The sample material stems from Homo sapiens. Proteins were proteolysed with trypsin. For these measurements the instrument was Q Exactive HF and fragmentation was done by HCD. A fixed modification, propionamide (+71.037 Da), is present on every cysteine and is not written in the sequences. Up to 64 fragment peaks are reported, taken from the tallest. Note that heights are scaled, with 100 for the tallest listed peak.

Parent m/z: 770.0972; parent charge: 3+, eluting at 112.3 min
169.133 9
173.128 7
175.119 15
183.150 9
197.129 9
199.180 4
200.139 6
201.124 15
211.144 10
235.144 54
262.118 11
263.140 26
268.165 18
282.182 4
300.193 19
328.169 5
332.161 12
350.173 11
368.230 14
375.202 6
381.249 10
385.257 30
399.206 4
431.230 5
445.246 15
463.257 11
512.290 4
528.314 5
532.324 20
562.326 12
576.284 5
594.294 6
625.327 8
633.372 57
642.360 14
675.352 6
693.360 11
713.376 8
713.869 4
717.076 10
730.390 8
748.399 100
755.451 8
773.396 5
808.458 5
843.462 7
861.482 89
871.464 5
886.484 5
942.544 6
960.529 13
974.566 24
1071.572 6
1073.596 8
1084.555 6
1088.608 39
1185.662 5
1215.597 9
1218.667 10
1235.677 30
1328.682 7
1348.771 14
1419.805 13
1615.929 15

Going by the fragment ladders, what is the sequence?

Precursor (3+) at m/z 770.0972: neutral mass 2307.270 Da.

The y series goes from the C-terminus, and its starting value is water plus a proton (19.018):
y1 175.119: +156.101 = R
y3 385.257: +210.138 = a gap that fits L/I + P (order open)
y4 532.324: +147.067 = F
y5 633.372: +101.048 = T
y6 748.399: +115.027 = D
y7 861.482: +113.083 = L/I
y8 974.566: +113.084 = L/I
y9 1088.608: +114.042 = N
y10 1235.677: +147.069 = F
y11 1348.771: +113.094 = L/I
y12 1419.805: +71.034 = A
y14 1615.929: +196.124 = a gap that fits P + V (order open)
Intact peptide (MH+) less the final y ion: 692.35 = residues not identified by this step

b ions in order from the N-terminus, measured from a proton (1.007):
b2 263.140: +262.133 = a gap that fits V + Y (order open)
b3 350.173: +87.033 = S
b4 463.257: +113.084 = L/I
b5 562.326: +99.069 = V
b6 693.360: +131.034 = M
b(n) 960.529: +267.169 = residues not identified by this step
b(n) 1073.596: +113.067 = L/I

From these steps alone: [262.133 Da]SLVM[196.124 Da]ALFNLLDTF[210.138 Da]R. L is written for L/I.

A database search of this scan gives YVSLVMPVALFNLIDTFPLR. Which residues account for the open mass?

YV accounts for the 262.133 gap (calc. 262.132).
PV accounts for the 196.124 gap (calc. 196.121).
PL accounts for the 210.138 gap (calc. 210.137).
The peptide's calculated mass is 2307.270 Da.

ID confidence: very strong, 99%
Peak identities: y1 (175.119) | y3 (385.257) | y4 (532.324) | y5 (633.372) | y6 (748.399) | y7 (861.482) | y8 (974.566) | y9 (1088.608) | y10 (1235.677) | y11 (1348.771) | y12 (1419.805) | y14 (1615.929) | y14^2 (808.458) | b2 (263.140) | b3 (350.173) | b4 (463.257) | b5 (562.326) | b6 (693.360) | b9 (960.529) | b10 (1073.596) | y3-17 (368.230) | y6-18 (730.390) | y7-18 (843.462) | y9-17 (1071.572) | y10-17 (1218.667) | b3-18 (332.161) | b4-18 (445.246) | b6-18 (675.352) | b8-18 (871.464) | a2 (235.144) | PV-28 internal (169.133) | SL-28 internal (173.128) | PL-28 internal (183.150) | PV internal (197.129) | SL internal (201.124) | PL internal (211.144) | FN internal (262.118) | PVA internal (268.165) | VSL-18 internal (282.182) | VSL internal (300.193) | VMP internal (328.169) | LFN internal (375.202) | PVAL internal (381.249) | MPVA internal (399.206) | SLVM internal (431.230) | PVALF internal (528.314) | PVALFN internal (642.360)